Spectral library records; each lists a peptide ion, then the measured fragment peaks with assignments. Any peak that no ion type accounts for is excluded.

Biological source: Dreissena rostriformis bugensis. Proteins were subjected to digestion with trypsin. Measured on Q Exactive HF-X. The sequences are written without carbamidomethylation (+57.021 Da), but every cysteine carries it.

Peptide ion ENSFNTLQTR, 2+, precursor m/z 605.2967
732.400   100 (y6);
966.499   51 (y8);
618.358   50 (y5);
120.081   47 (immonium F);
517.310   44 (y4);
226.082   41 (b2-H2O);
715.375   39 (y6-NH3);
404.226   38 (y3);
879.468   37 (y7);
313.114   30 (b3-H2O);
276.167   30 (y2);
175.119   29 (y1);
244.093   20 (b2);
207.113   19 (SF-CO internal);
216.098   14 (a2);
714.392   14 (y6-H2O);
102.055   12 (a1);
387.199   9 (y3-NH3);
331.126   8 (b3);
862.445   8 (y7-NH3);
600.344   6 (y5-H2O);
262.119   6 (FN internal);
227.066   5 (b2-NH3);
675.272   4 (b6-H2O);
158.093   4 (y1-NH3);
202.083   4 (NS internal);
235.109   4 (SF internal);
861.453   4 (y7-H2O);
386.214   4 (y3-H2O);
948.482   4 (y8-H2O);
259.139   3 (y2-NH3);
101.071   3 (immonium Q);
357.700   3 (y6-H2O^2+);
215.139   3 (TL internal);
187.144   3 (TL-CO internal);
197.129   3 (TL-H2O internal);
431.231   3 (y7-H2O^2+)
ID confidence: confident

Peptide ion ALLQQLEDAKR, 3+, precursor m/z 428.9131
157.134   100 (a2);
175.119   48 (y1);
485.755   47 (y8-NH3^2+);
859.462   46 (y7);
618.321   44 (y5);
731.405   43 (y6);
485.260   39 (y8-H2O^2+);
185.129   34 (b2);
489.279   30 (y4);
374.251   29 (y3);
421.724   25 (y7-NH3^2+);
842.442   18 (y7-NH3);
421.230   15 (y7-H2O^2+);
102.055   11 (immonium E);
101.071   11 (immonium Q);
303.213   10 (y2);
841.451   9 (y7-H2O);
187.629   9 (y3^2+);
370.210   9 (LQQ internal);
970.489   9 (y8-NH3);
550.801   8 (y9^2+);
600.306   8 (y5-H2O);
366.205   6 (y6^2+);
300.658   5 (y5-H2O^2+)
ID confidence: confident